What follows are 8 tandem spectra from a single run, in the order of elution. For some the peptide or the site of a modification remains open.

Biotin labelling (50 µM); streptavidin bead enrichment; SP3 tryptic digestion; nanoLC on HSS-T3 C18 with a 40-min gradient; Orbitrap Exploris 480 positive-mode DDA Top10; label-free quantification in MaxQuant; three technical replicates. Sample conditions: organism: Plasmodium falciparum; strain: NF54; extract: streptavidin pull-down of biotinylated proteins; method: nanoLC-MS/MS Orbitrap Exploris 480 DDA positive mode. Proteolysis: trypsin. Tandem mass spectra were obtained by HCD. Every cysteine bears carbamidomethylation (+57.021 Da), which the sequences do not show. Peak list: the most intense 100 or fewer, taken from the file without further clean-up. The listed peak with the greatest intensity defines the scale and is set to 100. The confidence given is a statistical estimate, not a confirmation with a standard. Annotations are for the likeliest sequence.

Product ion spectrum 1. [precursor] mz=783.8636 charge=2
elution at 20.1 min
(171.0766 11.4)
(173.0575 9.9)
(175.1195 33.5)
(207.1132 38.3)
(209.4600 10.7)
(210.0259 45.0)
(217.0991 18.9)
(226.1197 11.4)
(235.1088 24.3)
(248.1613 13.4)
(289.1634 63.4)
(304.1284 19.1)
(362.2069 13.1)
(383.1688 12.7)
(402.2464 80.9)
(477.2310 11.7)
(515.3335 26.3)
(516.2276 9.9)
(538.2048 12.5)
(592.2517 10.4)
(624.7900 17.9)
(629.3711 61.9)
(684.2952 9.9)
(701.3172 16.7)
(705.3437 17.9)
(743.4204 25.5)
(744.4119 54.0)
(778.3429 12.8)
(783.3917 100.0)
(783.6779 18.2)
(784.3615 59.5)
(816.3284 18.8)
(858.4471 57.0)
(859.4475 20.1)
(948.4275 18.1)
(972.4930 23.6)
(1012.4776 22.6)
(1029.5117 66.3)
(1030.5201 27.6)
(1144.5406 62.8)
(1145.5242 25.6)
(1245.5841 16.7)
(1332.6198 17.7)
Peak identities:
ion	m/z
y(1) +R	175.12
y(2) +N	289.16
y(3) +I	402.25
y(4) +I	515.33
y(5) +N	629.37
y(6) +N(+0.98)	744.41
y(7) +N	858.45
y(8) +N	972.49
y(9) +G	1029.51
y(10) +D	1144.54
y(11) +T	1245.58
y(12) +S	1332.62
b(2) +FS	235.11
y(9)-NH3	1012.48
y(13)-H2O 2+	701.32
b(2)-H2O	217.10
b(3)-H2O	304.13
a(2)	207.11
int DG	173.06
y(7) M+1	859.45
y(9) M+1	1030.52
Interpretation: FSSTDGNNN(+0.98)NIINR
Chance of being right: 50%
Alternative assignments: FSSTDGNN(+0.98)NNIINR (45%); FSSTDGNNNN(+0.98)IINR (5%)
The peaks do not settle the modification site.
Neutral mass: 1565.713 Da

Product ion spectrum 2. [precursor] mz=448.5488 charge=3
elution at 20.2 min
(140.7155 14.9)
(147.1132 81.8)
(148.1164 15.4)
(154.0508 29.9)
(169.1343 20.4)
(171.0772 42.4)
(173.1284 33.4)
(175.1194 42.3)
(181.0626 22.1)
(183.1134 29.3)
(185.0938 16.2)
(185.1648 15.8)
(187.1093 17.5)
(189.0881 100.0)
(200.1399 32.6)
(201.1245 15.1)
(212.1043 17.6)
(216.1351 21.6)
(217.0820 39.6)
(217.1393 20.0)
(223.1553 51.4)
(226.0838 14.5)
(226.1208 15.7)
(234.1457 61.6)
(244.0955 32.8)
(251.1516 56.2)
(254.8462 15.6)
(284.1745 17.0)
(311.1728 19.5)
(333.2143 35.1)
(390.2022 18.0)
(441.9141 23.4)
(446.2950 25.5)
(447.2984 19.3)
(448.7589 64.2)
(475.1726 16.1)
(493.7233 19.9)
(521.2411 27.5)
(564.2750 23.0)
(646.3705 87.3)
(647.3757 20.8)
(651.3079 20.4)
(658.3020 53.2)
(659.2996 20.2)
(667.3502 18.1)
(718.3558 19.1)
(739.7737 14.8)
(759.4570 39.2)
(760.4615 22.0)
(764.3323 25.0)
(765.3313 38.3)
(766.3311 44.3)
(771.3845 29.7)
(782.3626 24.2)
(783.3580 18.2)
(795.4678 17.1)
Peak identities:
ion	m/z
y(1) +K	147.11
y(3) +NE	390.20
y(4) +M	521.24
y(5) +H	658.30
y(6) +I	771.38
y(9) 2+ +ENI	564.28
b(2) +SE	217.08
a(2)	189.09
y(1) M+1	148.12
y(5) M+1	659.30
Interpretation: SEENIIHMNEK
Chance of being right: 99%
Mods: none
Backbone bonds with an ion: 6 of 10
Neutral mass: 1342.625 Da

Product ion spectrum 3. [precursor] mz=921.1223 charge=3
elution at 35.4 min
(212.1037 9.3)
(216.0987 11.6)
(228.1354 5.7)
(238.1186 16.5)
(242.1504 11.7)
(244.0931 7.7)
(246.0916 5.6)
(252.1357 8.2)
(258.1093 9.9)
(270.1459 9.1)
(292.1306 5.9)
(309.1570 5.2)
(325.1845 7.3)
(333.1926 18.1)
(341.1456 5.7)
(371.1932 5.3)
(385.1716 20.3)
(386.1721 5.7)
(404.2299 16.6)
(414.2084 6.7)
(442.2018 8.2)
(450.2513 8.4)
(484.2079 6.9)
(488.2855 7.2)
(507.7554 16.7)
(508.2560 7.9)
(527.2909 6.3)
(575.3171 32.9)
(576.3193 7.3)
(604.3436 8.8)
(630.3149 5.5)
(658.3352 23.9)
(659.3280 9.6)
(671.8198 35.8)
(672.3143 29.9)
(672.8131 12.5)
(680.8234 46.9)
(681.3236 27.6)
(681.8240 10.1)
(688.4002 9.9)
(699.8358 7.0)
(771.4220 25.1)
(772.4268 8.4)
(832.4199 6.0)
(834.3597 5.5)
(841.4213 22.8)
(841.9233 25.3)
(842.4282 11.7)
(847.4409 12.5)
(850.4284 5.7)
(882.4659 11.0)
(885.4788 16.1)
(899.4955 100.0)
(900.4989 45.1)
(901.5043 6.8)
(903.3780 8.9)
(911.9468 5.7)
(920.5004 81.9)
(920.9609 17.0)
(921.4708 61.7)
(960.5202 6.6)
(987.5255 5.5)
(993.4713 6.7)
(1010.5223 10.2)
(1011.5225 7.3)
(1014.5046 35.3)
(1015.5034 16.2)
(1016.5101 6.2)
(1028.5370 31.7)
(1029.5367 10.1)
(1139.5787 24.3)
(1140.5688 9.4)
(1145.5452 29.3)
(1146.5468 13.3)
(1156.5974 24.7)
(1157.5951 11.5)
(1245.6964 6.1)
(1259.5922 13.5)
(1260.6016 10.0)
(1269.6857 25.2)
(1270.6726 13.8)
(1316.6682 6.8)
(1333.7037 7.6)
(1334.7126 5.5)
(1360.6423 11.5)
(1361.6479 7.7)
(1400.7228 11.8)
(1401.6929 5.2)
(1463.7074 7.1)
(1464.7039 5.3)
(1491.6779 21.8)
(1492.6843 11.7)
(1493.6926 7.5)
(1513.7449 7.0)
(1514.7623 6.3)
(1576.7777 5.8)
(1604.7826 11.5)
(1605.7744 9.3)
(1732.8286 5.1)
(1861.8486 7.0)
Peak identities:
ion	m/z
y(4)	488.29
y(5) +S	575.32
y(6) +I	688.40
y(8) +PN	899.50
y(8) 2+	450.25
y(9) +E	1028.54
y(10) +Q	1156.60
y(11) +L	1269.69
y(12) +M	1400.72
b(3) +RQE	414.21
b(4) +L	527.29
b(5) +M	658.34
b(6) +L	771.42
b(8) +NE	1014.50
b(8) 2+	507.76
b(9) +M	1145.55
b(10) +N	1259.59
b(11) +T	1360.64
b(11) 2+	680.82
b(12) +M	1491.68
b(13) +L	1604.78
b(14) +Q	1732.83
b(15) +E	1861.85
y(8)-NH3	882.47
y(9)-H2O	1010.52
y(10)-NH3	1139.58
b(11)-H2O 2+	671.82
int PN	212.10
int NT	216.10
int LN	228.14
int LQ	242.15
int NE	244.09
int MN	246.09
int QE	258.11
int EPN	341.15
int QEL	371.19
b(8) 2+ M+1	508.26
y(5) M+1	576.32
b(11) 2+ M+1	681.32
b(11) 2+ M+2	681.82
b(6) M+1	772.43
y(8) M+1	900.50
y(8) M+2	901.50
y(9)-H2O M+1	1011.52
b(8) M+1	1015.50
b(8) M+2	1016.51
y(9) M+1	1029.54
b(9) M+1	1146.55
y(10) M+1	1157.60
b(10) M+1	1260.60
b(11) M+1	1361.65
b(12) M+1	1492.68
b(12) M+2	1493.69
b(13) M+1	1605.77
Interpretation: RQELMLNEMNTMLQEPNISNNLK at M+1
Chance of being right: 99%
Mods: none
Backbone bonds with an ion: 15 of 22
Neutral mass: 2760.345 Da (M+1 peak)

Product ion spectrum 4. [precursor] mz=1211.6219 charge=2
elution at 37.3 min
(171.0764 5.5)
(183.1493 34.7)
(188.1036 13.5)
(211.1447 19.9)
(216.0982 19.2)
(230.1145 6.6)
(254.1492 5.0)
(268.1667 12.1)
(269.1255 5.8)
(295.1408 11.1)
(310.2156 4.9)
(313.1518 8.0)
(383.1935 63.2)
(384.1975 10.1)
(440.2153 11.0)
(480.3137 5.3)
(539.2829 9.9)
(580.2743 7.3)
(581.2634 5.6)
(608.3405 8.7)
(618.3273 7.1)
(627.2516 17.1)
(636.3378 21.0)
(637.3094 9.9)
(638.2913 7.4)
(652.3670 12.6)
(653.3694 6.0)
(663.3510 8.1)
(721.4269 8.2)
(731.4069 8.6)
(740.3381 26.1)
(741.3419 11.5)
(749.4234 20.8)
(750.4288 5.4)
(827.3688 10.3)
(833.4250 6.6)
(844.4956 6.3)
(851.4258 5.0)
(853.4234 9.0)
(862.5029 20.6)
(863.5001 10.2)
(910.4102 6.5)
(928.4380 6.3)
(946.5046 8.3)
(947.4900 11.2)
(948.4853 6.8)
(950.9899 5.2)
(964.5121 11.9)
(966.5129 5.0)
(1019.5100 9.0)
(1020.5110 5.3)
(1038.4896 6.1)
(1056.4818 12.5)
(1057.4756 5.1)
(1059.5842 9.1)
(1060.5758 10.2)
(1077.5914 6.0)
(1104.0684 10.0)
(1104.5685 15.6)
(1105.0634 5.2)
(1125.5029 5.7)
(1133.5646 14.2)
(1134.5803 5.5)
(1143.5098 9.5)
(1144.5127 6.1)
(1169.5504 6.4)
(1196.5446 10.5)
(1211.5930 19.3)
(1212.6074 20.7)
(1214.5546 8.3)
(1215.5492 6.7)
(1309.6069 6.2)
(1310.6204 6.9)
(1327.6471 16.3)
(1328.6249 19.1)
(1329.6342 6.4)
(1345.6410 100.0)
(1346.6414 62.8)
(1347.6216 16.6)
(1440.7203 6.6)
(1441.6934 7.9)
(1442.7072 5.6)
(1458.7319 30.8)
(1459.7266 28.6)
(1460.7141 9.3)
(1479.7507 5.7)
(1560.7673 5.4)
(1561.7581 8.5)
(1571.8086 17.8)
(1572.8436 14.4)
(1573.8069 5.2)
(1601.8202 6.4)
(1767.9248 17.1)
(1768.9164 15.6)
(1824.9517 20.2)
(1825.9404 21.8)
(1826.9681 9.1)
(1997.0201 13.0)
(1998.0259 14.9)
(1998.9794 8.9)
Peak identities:
ion	m/z
y(10)	1345.64
y(11) +L	1458.73
b(2) +FF	295.14
b(5) +DIL	636.34
b(8) +QVT	964.51
b(9) +L	1077.59
y(10)-H2O	1327.65
y(11)-H2O	1440.72
b(5)-H2O	618.33
b(8)-H2O	946.50
b(8)-NH3	947.49
b(9)-H2O	1059.58
b(9)-NH3	1060.58
a(5)	608.34
int YIY	440.22
b(8)-NH3 M+1	948.49
y(10) M+1	1346.64
y(11) M+1	1459.73
Interpretation: FFDILQVTLETLYFYIYFS
Chance of being right: 60%
Neutral mass: 2421.229 Da

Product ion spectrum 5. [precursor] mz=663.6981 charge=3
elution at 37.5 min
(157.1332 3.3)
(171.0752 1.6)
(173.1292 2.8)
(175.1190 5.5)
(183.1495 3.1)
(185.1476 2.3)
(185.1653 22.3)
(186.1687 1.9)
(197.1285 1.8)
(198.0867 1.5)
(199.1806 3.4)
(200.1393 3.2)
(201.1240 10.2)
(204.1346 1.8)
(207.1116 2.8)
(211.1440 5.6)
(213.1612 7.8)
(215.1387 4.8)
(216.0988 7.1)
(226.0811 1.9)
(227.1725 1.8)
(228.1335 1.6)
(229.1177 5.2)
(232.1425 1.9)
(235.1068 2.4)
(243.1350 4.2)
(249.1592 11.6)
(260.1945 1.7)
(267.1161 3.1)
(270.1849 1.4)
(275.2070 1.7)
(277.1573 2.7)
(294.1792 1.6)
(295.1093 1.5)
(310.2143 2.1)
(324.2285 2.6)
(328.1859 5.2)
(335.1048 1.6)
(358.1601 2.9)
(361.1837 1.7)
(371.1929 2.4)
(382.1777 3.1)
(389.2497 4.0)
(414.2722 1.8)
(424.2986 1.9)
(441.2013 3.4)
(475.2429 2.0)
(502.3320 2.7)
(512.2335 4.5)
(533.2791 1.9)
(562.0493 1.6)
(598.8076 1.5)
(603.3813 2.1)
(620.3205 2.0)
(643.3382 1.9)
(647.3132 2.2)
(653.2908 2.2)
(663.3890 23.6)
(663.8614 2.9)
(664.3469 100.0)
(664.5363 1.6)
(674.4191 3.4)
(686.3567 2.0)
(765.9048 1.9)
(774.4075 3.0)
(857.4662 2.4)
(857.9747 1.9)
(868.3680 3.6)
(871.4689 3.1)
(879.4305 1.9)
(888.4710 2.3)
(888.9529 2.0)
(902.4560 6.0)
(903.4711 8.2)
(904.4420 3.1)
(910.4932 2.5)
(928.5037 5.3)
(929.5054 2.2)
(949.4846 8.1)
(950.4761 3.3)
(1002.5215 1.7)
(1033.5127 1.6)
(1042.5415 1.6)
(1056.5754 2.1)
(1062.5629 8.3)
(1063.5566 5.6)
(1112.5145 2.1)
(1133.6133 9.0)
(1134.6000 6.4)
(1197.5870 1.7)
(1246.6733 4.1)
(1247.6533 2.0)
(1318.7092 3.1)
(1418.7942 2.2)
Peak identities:
ion	m/z
y(2) +KK	275.21
y(3) +N	389.25
y(4) +L	502.33
y(5) +T	603.38
y(6) +A	674.42
y(8) +CD	949.48
y(8) 2+	475.24
y(9) +L	1062.56
y(10) +A	1133.61
y(11) +L	1246.67
y(14) 2+ +ETA	774.41
y(16) 2+ +DI	888.47
b(2) +VL	213.16
b(3) +D	328.19
y(14)-NH3 2+	765.90
a(2)	185.17
int DIE	358.16
a(2) M+1	186.17
Interpretation: VLDIETALALCDATLNKK at M+1
Chance of being right: 99%
Mods: only the fixed ones
Backbone bonds with an ion: 12 of 17
Neutral mass: 1988.072 Da (M+1 peak)

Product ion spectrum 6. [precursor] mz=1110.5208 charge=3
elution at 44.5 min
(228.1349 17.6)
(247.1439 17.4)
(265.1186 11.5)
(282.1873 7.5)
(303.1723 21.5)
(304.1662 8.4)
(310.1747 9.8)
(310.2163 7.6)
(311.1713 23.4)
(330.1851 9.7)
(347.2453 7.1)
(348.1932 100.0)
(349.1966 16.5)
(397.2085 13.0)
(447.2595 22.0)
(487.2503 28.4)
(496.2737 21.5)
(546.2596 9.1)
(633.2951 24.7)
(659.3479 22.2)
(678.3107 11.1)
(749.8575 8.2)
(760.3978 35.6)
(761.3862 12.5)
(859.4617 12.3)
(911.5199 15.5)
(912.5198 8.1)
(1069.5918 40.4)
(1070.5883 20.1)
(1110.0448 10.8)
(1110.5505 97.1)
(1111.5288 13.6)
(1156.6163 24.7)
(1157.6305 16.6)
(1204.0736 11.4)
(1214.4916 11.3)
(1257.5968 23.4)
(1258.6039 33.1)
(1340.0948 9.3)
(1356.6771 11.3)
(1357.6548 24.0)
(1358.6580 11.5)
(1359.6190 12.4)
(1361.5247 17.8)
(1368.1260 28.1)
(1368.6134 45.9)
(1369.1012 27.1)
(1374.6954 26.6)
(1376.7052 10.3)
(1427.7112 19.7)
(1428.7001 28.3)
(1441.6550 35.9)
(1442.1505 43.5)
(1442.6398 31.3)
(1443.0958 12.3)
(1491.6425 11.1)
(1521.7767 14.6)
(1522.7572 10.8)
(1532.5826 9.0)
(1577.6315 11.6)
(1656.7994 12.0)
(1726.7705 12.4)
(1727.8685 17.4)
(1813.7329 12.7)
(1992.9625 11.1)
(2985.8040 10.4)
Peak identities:
ion	m/z
y(2) +YK	310.17
y(3) +S	397.21
y(4) +V	496.27
y(5) +Y	659.35
y(6) +T	760.40
y(7) +V	859.46
y(9) +PL	1069.59
y(10) +S	1156.62
y(12) +SM	1374.70
y(13) +F	1521.78
y(13) 2+	761.39
y(25) 2+	1368.13
y(26) 2+ +F	1441.66
b(3) +SLF	348.19
b(4) +V	447.26
y(12)-H2O	1356.68
y(12)-NH3	1357.65
y(25)-NH3 2+	1359.62
b(3)-H2O	330.19
int FV	247.14
int TY	265.12
int VFG	304.17
b(3) M+1	349.20
y(9) M+1	1070.59
y(12)-NH3 M+1	1358.66
y(26) 2+ M+1	1442.15
y(26) 2+ M+2	1442.64
Interpretation: SLFVFGGTDNSEDHSDVFSMSPLVTYVSYK at M+1
Chance of being right: 90%
Mods: none
Backbone bonds with an ion: 13 of 29
Neutral mass: 3328.541 Da (M+1 peak)

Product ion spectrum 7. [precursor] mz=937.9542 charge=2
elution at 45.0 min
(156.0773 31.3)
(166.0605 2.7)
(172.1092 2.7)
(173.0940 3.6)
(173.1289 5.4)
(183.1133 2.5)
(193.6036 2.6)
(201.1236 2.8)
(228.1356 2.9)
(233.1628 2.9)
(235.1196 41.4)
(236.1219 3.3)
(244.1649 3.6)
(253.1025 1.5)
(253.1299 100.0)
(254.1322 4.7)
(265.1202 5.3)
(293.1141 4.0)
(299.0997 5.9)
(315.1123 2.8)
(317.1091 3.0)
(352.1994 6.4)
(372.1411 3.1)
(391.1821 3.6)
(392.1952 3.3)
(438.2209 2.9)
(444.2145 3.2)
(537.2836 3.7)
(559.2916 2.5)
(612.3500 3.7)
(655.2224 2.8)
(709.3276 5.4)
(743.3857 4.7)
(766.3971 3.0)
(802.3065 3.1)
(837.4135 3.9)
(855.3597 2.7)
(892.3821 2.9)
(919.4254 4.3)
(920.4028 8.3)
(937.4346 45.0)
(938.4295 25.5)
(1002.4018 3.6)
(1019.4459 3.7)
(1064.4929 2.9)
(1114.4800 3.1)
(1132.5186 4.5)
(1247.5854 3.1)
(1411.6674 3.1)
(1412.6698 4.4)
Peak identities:
ion	m/z
y(1) +H	156.08
y(2) +P	253.13
y(3) +V	352.20
y(5) +FL	612.35
y(6) +M	743.39
y(9) 2+ +NFI	559.29
b(2) +VT	201.12
b(10)	1132.52
y(2)-H2O	235.12
b(2)-H2O	183.11
b(9)-NH3	1002.40
a(2)	173.13
int GPC	315.11
y(2)-H2O M+1	236.12
y(2) M+1	254.13
Interpretation: VTGPCNENFIMFLVPH
Chance of being right: 90%
Mods: only the fixed ones
Backbone bonds with an ion: 7 of 15
Neutral mass: 1873.894 Da

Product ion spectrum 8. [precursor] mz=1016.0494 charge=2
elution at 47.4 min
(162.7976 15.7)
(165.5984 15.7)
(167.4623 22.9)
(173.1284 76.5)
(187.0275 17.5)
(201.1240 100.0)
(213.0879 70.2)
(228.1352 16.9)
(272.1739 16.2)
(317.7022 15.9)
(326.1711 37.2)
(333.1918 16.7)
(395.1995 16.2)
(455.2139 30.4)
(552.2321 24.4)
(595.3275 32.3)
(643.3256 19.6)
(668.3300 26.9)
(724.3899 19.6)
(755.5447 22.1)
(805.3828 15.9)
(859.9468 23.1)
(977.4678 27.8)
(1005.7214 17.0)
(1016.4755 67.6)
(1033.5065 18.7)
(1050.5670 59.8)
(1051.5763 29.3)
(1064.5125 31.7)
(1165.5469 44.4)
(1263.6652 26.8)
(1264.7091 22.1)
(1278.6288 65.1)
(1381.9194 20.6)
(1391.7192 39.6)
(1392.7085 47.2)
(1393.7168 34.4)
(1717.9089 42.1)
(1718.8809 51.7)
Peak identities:
ion	m/z
y(5)	595.33
y(9)	1050.57
y(11) +NV	1263.67
y(12) +E	1392.71
y(15) +PDI	1717.91
b(2) +SL	201.12
a(2)	173.13
int LPD	326.17
int PDIE	455.21
int PDIENV	668.33
y(9) M+1	1051.58
y(12) M+1	1393.72
Interpretation: SLLPDIENVDLVQAFMVK
Chance of being right: 90%
Mods: none
Backbone bonds with an ion: 6 of 17
Neutral mass: 2030.084 Da